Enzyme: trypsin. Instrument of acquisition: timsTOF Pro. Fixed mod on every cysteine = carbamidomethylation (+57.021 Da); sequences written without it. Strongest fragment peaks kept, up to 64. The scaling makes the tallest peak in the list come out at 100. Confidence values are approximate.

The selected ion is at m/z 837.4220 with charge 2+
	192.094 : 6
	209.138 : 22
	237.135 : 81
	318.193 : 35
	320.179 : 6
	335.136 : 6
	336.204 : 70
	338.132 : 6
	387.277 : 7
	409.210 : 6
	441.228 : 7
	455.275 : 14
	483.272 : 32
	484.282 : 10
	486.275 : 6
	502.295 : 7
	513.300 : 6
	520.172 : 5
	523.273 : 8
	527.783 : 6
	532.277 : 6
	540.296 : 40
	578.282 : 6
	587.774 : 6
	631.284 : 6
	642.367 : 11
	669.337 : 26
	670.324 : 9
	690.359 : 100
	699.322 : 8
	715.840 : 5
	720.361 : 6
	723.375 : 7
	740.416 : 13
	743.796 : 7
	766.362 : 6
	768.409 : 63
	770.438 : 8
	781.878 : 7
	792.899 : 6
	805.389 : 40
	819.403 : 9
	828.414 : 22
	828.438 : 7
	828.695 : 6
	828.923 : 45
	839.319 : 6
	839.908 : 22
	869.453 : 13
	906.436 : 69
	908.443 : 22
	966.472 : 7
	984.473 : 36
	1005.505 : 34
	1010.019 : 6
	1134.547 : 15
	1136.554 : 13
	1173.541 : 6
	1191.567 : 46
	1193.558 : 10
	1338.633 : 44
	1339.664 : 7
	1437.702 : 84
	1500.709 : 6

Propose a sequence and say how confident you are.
{"HVVFGEVTDGMDIVR": "high"}

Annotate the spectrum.
* 209.138 = a2
* 237.135 = b2
* 318.193 = b3-H2O
* 336.204 = b3
* 387.277 = y3
* 455.275 = a4
* 483.272 = b4
* 484.282 = y4-H2O
* 502.295 = y4
* 540.296 = b5
* 587.774 = y11-NH3^2+
* 669.337 = b6
* 690.359 = y6
* 768.409 = b7
* 805.389 = y7
* 828.414 = parent-H2O^2+
* 869.453 = b8
* 906.436 = y8
* 966.472 = b9-H2O
* 984.473 = b9
* 1005.505 = y9
* 1134.547 = y10
* 1191.567 = y11
* 1338.633 = y12
* 1437.702 = y13